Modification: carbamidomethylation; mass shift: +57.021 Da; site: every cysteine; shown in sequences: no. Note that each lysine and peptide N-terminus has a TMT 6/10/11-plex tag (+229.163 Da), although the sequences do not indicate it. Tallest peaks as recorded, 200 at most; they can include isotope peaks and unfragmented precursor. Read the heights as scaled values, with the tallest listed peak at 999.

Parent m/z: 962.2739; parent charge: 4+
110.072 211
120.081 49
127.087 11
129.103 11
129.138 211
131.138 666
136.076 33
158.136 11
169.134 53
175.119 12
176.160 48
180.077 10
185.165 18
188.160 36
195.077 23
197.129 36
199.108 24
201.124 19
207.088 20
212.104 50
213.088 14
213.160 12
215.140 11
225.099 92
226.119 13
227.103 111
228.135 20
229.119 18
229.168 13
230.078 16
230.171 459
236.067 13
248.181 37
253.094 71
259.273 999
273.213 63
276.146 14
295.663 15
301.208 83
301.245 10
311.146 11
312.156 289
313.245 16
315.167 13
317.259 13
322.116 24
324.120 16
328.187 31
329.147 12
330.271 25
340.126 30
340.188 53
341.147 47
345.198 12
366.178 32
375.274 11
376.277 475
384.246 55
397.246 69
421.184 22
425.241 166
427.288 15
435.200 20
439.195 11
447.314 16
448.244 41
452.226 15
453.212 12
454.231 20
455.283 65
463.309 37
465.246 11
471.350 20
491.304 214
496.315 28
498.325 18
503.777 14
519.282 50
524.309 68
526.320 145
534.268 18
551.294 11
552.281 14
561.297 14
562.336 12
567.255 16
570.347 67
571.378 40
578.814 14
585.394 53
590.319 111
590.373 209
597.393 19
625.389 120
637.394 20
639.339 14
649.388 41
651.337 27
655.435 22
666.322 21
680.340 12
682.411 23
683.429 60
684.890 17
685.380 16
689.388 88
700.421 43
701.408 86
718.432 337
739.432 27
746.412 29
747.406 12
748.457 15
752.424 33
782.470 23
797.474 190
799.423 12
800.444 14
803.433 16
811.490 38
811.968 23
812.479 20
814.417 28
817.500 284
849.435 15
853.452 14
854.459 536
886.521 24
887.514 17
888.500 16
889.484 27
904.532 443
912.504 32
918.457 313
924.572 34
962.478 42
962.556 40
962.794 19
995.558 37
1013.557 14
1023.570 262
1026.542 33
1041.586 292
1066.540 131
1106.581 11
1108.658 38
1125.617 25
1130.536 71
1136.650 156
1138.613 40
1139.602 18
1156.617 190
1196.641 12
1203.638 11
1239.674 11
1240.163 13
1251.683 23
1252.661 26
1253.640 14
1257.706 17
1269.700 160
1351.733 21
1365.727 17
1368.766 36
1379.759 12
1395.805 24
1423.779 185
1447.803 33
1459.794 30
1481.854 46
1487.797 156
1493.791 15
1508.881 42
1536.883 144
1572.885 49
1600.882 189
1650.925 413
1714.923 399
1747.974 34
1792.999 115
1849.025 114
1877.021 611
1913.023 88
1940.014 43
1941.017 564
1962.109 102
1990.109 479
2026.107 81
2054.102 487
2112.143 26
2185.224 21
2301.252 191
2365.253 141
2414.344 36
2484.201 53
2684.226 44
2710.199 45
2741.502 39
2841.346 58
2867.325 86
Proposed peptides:
1) AM(ox)AAVGGDPDKINPEIPVDLVIDHSVQVDK - 90%
Theoretical neutral mass: 3845.0853 Da; Matched intensity: 76%; Bond coverage: 26 of 29; Protein match: Aconitate hydratase A (citB, P09339); Location: 113-142; Protein's organism: Bacillus subtilis; Observed mass: 3845.066 Da; Stretches of unproven order: P9-D10, P14-E15, P17-V18
Labelled peaks:
reporter ion 131.14
b15-CH4SO 1877.02
b15 1941.02
b8-CH4SO 854.46
b16 2054.10
b16-CH4SO 1990.11
y1 376.28
cleaved tag 230.17
y6 904.53
b13-CH4SO 1650.93
b13 1714.92
y4 718.43
b8 918.46
y7 1041.59
int. PVD 312.16
y5 817.50
y2 491.30
H immonium 110.07
reporter ion 129.14
y3 590.37
b19-CH4SO 2301.25
int. PDKIN 797.47
y8 1156.62
b12 1600.88
int. IPVD 425.24
y9 1269.70
b11 1487.80
b4-CH4SO 526.32
b12-CH4SO 1536.88
b19 2365.25
b10-CH4SO 1066.54
b5-CH4SO 625.39
y14 1793.00
b4 590.32
int. PE 227.10
int. HS 225.10
b5 689.39
a15 1913.02
y4-NH3 701.41
b1 301.21
a16 2026.11
b10 1130.54
int. DH 253.09
int. PVDLV 524.31
int. PDK 570.35
b3-CH4SO 455.28
a1 273.21
int. PDKI 683.43
b2-CH4SO 384.25
int. KIN 585.39
int. PEI 340.19
int. PV-CO 169.13
int. NP 212.10
b3 519.28
a12 1572.89
int. NPE 341.15
y11 1481.85
y4-H2O 700.42
b2 448.24
y8-H2O 1138.61
b23-CH4SO 2741.50
b20-CH4SO 2414.34
y10 1368.77
int. PV 197.13
b14-CH4SO 1747.97
int. IDH 366.18
int. VDL 328.19
int. DHS 340.13
a11 1459.79
b6 746.41
b7-CH4SO 739.43
int. PEIPVD 651.34
b18^2+ 1125.62
int. DHS-H2O 322.12
int. PE-CO 199.11
y6-H2O 886.52
y9-H2O 1251.68
b6-CH4SO 682.41
int. IN 228.14
int. HS-H2O 207.09
int. PVDLVI 637.39
int. KI 471.35
int. INPE 454.23
int. DL-CO 201.12
y8-NH3 1139.60
int. DL 229.12
int. LV-CO 185.17
y10^2+ 684.89
y14-NH3^2+ 888.50
int. GGD 230.08
b7 803.43
int. HSVQ 452.23
int. DP 213.09
y8^2+ 578.81
int. SVQ 315.17
int. IDHS 453.21
int. LV 213.16
int. VGGD 329.15
int. VIDH 465.25
b20^2+ 1239.67
int. DHSV 439.20

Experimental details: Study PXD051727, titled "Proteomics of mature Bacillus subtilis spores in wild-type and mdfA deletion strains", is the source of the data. The biological material was derived from Bacillus subtilis PY79. Recorded for this sample: strain: PY79; material: mature spores; extract: high pH reversed-phase peptide fraction; fraction: 3. Peptides were generated by digestion with trypsin. Mass spectrometer: Orbitrap Fusion.